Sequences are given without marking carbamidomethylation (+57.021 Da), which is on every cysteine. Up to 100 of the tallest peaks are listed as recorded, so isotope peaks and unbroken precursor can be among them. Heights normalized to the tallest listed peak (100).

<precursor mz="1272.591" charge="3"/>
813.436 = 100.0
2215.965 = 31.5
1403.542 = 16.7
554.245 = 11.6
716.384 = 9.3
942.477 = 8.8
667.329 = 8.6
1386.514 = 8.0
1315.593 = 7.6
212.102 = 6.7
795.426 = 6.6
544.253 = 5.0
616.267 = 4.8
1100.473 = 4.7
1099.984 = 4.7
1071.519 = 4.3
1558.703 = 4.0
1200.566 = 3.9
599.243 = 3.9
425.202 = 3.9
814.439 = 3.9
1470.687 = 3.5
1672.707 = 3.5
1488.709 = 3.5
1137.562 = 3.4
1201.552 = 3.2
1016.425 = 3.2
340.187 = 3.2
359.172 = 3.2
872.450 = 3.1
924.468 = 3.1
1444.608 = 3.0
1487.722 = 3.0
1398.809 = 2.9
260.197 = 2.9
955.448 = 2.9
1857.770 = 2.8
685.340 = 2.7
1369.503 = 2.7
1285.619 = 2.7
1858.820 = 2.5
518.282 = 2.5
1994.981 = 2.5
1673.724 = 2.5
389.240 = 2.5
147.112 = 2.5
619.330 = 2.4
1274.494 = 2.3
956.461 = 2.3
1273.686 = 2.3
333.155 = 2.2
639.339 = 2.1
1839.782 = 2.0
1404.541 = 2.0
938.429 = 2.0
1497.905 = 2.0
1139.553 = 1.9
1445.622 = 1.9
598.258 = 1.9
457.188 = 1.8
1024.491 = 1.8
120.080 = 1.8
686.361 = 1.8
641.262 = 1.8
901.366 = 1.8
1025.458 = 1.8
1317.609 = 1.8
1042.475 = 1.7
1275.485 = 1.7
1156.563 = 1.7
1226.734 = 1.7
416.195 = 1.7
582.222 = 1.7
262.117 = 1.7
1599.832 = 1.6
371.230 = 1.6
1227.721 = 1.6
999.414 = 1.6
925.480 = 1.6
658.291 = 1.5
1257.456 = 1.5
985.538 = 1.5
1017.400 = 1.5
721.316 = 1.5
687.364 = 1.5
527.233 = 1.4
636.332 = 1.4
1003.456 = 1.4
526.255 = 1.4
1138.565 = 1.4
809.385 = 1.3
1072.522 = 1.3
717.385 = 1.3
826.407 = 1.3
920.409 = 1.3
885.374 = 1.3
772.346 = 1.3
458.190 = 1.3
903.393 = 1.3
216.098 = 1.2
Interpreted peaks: 147.11 = y1+ +K | 260.20 = y2+ +I | 389.24 = y3+ +E | 518.28 = y4+ +E | 619.33 = y5+ +T | 716.38 = y6+ +P | 813.44 = y7+ +P | 942.48 = y8+ +E | 1071.52 = y9+ +E | 1200.57 = y10+ +E | 1315.59 = y11+ +D | 658.29 = y11++ | 1672.71 = y14+ +NNE | 2215.97 = y19+ | 616.27 = b6+ | 826.41 = b8+ +PL | 955.45 = b9+ +E | 1042.48 = b10+ +S | 1487.72 = b15+ | 371.23 = y3-H2O+ | 795.43 = y7-H2O+ | 924.47 = y8-H2O+ | 1839.78 = y16-H2O+ | 920.41 = y16-H2O++ | 1099.98 = y19-NH3++ | 598.26 = b6-H2O+ | 599.24 = b6-NH3+ | 809.39 = b8-NH3+ | 938.43 = b9-NH3+ | 1025.46 = b10-NH3+ | 1137.56 = b11-H2O+ | 1285.62 = b12-NH3+ | 1470.69 = b15-NH3+ | 212.10 = internal NP | 216.10 = internal SQ | 262.12 = internal NF | 333.16 = internal FGQ | 340.19 = internal PLE | 359.17 = internal PNF | 416.20 = internal PNFG | 425.20 = internal EPPT | 544.25 = internal PNFGQ | 554.25 = internal PPTEE | 667.33 = internal PPTEEI | 120.08 = imm. F | 717.39 = y6+ iso1 | 814.44 = y7+ iso1 | 1072.52 = y9+ iso1 | 1138.57 = b11-H2O+ iso1 | 1673.72 = y14+ iso1
Suggested sequence: ASQTNNPLESLFGGAIPNFGQNNEDEEEPPTEEIK (prob. 99%)
Calculated monoisotopic mass: 3814.7446 Da | Protein match: ATP-dependent protease ATPase subunit HslU (hslU, P63796) | Organism: Staphylococcus aureus | Measured neutral mass: 3814.751 Da | Order not shown by the fragments: A1-N6, P7-L8, L11-A15, P17-Q21, N22-E24

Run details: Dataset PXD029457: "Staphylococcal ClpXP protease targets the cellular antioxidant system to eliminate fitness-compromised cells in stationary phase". Organism(s): Staphylococcus aureus. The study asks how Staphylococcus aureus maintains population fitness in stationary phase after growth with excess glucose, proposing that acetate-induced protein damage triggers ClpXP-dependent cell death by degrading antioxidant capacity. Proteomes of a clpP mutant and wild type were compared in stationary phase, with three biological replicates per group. Peptides were produced with trypsin as the protease. The mass spectrometer was Orbitrap Fusion Lumos.